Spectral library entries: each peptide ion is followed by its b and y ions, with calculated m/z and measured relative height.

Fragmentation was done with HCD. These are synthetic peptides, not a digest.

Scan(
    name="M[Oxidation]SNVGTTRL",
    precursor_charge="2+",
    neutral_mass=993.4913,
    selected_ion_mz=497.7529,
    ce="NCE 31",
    Mz=[547.320,646.388,235.075,760.431,847.463,349.118,490.298,389.251,448.186,288.203,132.102,432.206],
    intensity=[100.0,35.0,33.0,33.0,20.0,17.0,14.0,7.0,6.0,3.0,2.0,2.0],
    annotation=["y5","y6","b2","y7","y8","b3","y4","y3","b4","y2","y1","b8^2"]
)

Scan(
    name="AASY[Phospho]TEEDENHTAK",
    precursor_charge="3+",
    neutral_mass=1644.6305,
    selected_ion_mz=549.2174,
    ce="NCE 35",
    Mz=[143.081,943.412,319.198,814.369,147.113,699.342,1173.502,1072.454,570.299,218.150,456.257,587.255,752.285,708.769],
    intensity=[100.0,98.0,82.0,81.0,60.0,57.0,57.0,54.0,47.0,40.0,39.0,36.0,11.0,10.0],
    annotation=["b2","y8","y3","y7","y1","y6","y10","y9","y5","y2","y4","y10^2","y12^2","y11^2"]
)

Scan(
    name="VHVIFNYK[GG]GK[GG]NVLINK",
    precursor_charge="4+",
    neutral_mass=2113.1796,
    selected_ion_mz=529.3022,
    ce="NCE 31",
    Mz=[487.324,261.156,374.240,237.135,336.203,449.287,710.398,621.370,596.355,702.902,500.301,147.113,586.392,700.435,873.462,833.457,471.790,999.595,759.923,707.883,764.905,244.166,558.303,814.439,355.703,437.235,468.937,510.272,543.295,293.700,298.681],
    intensity=[100.0,78.0,74.0,73.0,65.0,50.0,42.0,35.0,33.0,24.0,22.0,21.0,19.0,19.0,16.0,14.0,11.0,10.0,9.0,8.0,6.0,5.0,5.0,5.0,3.0,3.0,3.0,3.0,3.0,2.0,1.0],
    annotation=["y4","y2","y3","b2","b3","b4","b6","y9^2","b5","y10^2","y8^2","y1","y5","y6","b7","y12^2","y7^2","y8","y11^2","b10^2","b11^2","y4^2","b8^2","b12^2","b6^2","b7^2","y10^3","b11^3","b12^3","y5^2","b5^2"]
)

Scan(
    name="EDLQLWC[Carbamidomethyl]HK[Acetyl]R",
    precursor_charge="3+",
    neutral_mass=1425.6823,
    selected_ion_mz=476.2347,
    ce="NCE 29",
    Mz=[471.242,414.700,642.314,482.283,828.393,321.661,535.272,591.814,345.224,941.477,175.119,245.077,649.327,241.645,1069.536],
    intensity=[100.0,73.0,62.0,38.0,33.0,29.0,26.0,21.0,16.0,12.0,10.0,10.0,10.0,5.0,1.0],
    annotation=["y6^2","y5^2","y4","y3","y5","y4^2","y7^2","y8^2","y2","y6","y1","b2","y9^2","y3^2","y7"]
)

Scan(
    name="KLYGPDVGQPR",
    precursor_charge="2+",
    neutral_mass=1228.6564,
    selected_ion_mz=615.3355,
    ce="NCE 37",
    Mz=[988.485,825.421,556.320,1101.569,768.400,457.252,272.172,671.347,242.186,384.704,405.250,175.119,462.271,400.230,413.214,674.351],
    intensity=[100.0,71.0,70.0,35.0,31.0,20.0,13.0,11.0,8.0,8.0,7.0,4.0,3.0,2.0,2.0,2.0],
    annotation=["y9","y8","y5","y10","y7","y4","y2","y6","b2","y7^2","b3","y1","b4","y3","y8^2","b6"]
)

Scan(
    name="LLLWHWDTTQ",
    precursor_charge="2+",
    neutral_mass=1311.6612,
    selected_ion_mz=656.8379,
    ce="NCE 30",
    Mz=[147.076,227.175,248.124,1086.500,1199.584,663.398,425.242,973.416,1065.552,787.337,964.504,849.477,340.259,526.339,349.172],
    intensity=[100.0,41.0,25.0,22.0,15.0,13.0,10.0,10.0,10.0,9.0,9.0,8.0,6.0,6.0,3.0],
    annotation=["y1","b2","y2","y8","y9","b5","b6^2","y7","b8","y6","b7","b6","b3","b4","y3"]
)

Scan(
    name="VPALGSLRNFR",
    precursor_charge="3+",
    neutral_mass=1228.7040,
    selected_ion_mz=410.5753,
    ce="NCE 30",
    Mz=[517.299,565.825,481.780,425.238,175.119,197.128,436.230],
    intensity=[100.0,62.0,48.0,15.0,4.0,2.0,2.0],
    annotation=["y9^2","y10^2","y8^2","y7^2","y1","b2","y3"]
)

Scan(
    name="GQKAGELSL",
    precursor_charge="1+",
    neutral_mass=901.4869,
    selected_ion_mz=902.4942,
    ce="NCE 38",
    Mz=[385.219,186.087,571.283,219.134,442.241,717.414,314.182,684.367],
    intensity=[100.0,93.0,30.0,23.0,21.0,16.0,15.0,14.0],
    annotation=["b4","b2","b6","y2","b5","y7","b3","b7"]
)